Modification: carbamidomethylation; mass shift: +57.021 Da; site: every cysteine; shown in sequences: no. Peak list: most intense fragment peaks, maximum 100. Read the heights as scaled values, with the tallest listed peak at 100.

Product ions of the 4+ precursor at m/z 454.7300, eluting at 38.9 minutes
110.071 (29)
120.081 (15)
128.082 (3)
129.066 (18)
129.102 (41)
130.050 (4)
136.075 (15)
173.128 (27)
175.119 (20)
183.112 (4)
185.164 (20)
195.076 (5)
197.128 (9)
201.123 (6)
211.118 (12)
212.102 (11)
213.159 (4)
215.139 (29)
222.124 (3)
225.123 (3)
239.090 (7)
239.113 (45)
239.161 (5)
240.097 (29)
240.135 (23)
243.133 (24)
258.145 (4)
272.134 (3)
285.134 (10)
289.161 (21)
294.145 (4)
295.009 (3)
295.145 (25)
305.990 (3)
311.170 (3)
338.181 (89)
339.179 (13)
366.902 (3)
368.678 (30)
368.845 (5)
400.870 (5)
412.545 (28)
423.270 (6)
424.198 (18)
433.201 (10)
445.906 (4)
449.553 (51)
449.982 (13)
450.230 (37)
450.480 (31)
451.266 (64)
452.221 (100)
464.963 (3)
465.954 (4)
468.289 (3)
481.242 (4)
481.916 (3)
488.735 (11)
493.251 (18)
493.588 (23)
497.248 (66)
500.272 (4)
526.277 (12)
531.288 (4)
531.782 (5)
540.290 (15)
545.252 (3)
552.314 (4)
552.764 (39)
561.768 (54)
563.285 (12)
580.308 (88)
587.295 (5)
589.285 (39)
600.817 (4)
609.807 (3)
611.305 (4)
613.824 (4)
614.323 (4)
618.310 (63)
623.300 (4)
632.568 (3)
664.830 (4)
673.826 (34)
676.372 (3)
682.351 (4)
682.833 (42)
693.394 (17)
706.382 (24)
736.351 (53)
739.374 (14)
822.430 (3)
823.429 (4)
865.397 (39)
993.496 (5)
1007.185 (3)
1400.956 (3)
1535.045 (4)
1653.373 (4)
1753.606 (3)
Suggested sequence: (-17.03)-QQVLELEKEFHYNR (0.99)
Formula: C82H122N22O25 | Precursor mass error: -2.3 ppm
Fragment matches: imm H 110.071, imm F 120.081, imm Y 136.075, y1 175.119, int. VL-CO 185.164, a2 212.102, int. VL 213.159, int. LE-CO 215.139, int. LE-H2O 225.123, b2 240.097, int. EK-H2O 240.135, int. LE 243.133, int. EK 258.145, y2-NH3 272.134, int. FH 285.134, y2 289.161, y4 2+ 295.145, a3 311.170, y5 2+ 368.678, y9 3+ 412.545, y6-H2O 2+ 424.198, y6 2+ 433.201, p-H2O 4+ 450.230, p-NH3 4+ 450.480, y3 452.221, y7-NH3 2+ 488.735, y11 3+ 493.251, y11 3+ M+1 493.588, y7 2+ 497.248, int. ELEK 500.272, y12 3+ 526.277, b9-H2O 2+ 531.782, y8-H2O 2+ 552.764, y8 2+ 561.768, b5-H2O 563.285, y4 589.285, y9-NH3 2+ 609.807, b10 2+ 614.323, y9 2+ 618.310, y10-H2O 2+ 673.826, b6-H2O 676.372, y5 736.351, y11 2+ 739.374, b7 823.429, y6 865.397, y7 993.496

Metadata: Taxonomy: Homo sapiens. Peptides were generated by digestion with trypsin. Note that fragmentation was by HCD.